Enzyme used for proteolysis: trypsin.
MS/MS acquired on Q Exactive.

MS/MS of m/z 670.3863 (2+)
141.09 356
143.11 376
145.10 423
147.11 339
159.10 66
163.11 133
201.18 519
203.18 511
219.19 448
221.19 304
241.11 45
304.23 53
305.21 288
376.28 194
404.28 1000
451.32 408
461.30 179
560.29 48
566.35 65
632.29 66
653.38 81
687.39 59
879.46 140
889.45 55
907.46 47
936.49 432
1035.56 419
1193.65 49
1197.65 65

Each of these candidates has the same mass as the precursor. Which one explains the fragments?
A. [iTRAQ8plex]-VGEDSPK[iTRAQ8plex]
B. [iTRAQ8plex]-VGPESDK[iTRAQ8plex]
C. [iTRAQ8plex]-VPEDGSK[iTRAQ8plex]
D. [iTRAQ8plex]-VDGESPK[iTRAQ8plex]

Answer: B

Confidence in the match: 99%
Peak annotations: 404.28 b1 | 936.49 y6 | 451.32 y1 | 305.21 cleaved tag | 376.28 a1 | 461.30 b2 | 879.46 y5 | 653.38 y3 | 566.35 y2 | 687.39 b4 | 889.45 b6